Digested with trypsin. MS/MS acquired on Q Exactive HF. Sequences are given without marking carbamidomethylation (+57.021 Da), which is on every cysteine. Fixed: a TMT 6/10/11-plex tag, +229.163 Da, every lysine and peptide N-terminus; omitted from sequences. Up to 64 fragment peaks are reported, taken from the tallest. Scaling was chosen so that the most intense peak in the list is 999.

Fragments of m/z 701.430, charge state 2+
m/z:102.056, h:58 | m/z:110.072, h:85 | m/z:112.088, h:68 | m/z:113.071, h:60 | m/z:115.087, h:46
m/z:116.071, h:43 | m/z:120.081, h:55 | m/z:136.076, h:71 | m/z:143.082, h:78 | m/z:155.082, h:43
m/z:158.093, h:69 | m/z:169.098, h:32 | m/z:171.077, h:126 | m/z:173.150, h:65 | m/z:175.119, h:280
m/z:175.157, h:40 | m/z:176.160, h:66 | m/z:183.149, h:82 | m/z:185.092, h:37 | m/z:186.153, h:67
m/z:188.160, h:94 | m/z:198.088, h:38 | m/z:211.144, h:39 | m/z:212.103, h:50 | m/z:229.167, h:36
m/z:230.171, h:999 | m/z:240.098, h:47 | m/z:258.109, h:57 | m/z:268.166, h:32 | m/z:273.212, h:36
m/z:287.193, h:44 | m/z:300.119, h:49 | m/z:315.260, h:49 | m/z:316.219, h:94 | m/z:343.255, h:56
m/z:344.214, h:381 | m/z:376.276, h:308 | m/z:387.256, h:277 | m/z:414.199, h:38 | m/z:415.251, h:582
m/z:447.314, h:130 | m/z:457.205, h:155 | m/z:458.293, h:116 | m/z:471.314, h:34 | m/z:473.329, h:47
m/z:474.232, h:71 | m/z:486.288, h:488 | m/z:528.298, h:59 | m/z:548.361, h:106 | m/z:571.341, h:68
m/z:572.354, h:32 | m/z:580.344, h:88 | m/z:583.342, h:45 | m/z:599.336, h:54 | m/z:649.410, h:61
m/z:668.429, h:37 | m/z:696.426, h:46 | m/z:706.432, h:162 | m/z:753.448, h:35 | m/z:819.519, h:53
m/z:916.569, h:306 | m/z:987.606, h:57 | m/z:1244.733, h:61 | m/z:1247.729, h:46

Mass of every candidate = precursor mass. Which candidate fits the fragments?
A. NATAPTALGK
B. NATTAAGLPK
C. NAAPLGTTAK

The answer is NAAPLGTTAK, option C.

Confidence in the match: 0.99
Assigned peaks: 115.087 is int(AA-28) | 143.082 is int(AA) | 169.098 is int(AP) | 183.149 is int(PL-28) | 211.144 is int(PL) | 230.171 is intact tag | 268.166 is int(PLG) | 316.219 is a1 | 344.214 is b1 | 376.276 is y1 | 387.256 is a2 | 415.251 is b2 | 447.314 is y2 | 458.293 is a3 | 486.288 is b3 | 548.361 is y3 | 583.342 is b4 | 649.410 is y4 | 668.429 is a5 | 696.426 is b5 | 706.432 is y5 | 753.448 is b6 | 819.519 is y6 | 916.569 is y7 | 987.606 is y8